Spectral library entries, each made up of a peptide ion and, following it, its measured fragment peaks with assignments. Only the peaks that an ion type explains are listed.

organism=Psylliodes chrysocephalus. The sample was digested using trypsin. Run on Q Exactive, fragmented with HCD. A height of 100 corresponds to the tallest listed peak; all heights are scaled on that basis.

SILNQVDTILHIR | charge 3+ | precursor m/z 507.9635
173.128 ... 100 = a2
175.119 ... 10 = y1
183.113 ... 9 = b2-H2O
199.181 ... 17 = internal-IL-CO
200.139 ... 7 = internal-LN-CO
201.123 ... 70 = b2
227.175 ... 6 = internal-IL
228.134 ... 11 = internal-LN
243.109 ... 15 = internal-NQ
288.203 ... 7 = y2
356.193 ... 11 = internal-LNQ
425.262 ... 17 = y3
538.347 ... 22 = y4
538.815 ... 9 = y9-H2O^2
539.304 ... 9 = y9-NH3^2
604.841 ... 8 = y10^2
661.382 ... 8 = y11^2
752.478 ... 12 = y6
867.505 ... 30 = y7
966.570 ... 19 = y8
Confidence in the match: 0.99

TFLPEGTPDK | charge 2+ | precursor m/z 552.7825
86.097 ... 58 = L/I immonium
102.055 ... 15 = E immonium
120.081 ... 13 = F immonium
129.103 ... 14 = y1-H2O
147.113 ... 13 = y1
221.128 ... 93 = a2
249.123 ... 100 = b2
359.193 ... 25 = y3
372.182 ... 33 = y7^2
385.169 ... 9 = internal-PEGT
517.257 ... 8 = y5
725.350 ... 7 = y7-H2O
743.357 ... 76 = y7
856.437 ... 21 = y8
Confidence in the match: 0.99